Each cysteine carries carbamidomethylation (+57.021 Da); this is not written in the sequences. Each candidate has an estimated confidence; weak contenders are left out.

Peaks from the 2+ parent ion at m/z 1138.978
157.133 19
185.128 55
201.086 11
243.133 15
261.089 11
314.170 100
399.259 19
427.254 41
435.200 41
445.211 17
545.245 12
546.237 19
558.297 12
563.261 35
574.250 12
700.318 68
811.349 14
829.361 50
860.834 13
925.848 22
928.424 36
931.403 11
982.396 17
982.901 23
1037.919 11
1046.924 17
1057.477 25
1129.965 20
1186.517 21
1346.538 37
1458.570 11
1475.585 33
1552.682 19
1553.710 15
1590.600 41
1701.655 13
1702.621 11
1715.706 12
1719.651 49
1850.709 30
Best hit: LAELMEDECEEVEHQCQK
Est. probability: 0.99
Alternative assignments: nothing close
Mods: only the fixed ones; Formula: C91H145N25O37S3; Cleavages seen: 14 of 17; Protein match: HEAT repeat-containing protein 1 (HEATR1, Q9H583); Species: Homo sapiens; Measured neutral mass: 2275.941 Da
Ion assignments:
157.133 → a2
185.128 → b2
201.086 → internal AE
243.133 → internal EL
261.089 → internal ME
314.170 → b3
399.259 → a4
427.254 → b4
435.200 → y3
445.211 → internal AELM
545.245 → y4-H2O
546.237 → y4-NH3
558.297 → b5
563.261 → y4
700.318 → y5
811.349 → y6-H2O
829.361 → y6
925.848 → y14++
928.424 → y7
931.403 → b8
982.396 → y15++
982.901 → y15++ iso1
1037.919 → y16-H2O++
1046.924 → y16++
1057.477 → y8
1129.965 → p-H2O++
1186.517 → y9
1346.538 → y10
1458.570 → y11-NH3
1475.585 → y11
1590.600 → y12
1701.655 → y13-H2O
1702.621 → y13-NH3
1719.651 → y13
1850.709 → y14

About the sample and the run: Source organism: Homo sapiens. Sample conditions: strain: K562; treatment: none (nuclear proteome); extract: nuclear extract, FASP digest; method: label-free, SAX fractionation; fraction: SAX pH 3. The technique used to fragment the peptides was HCD.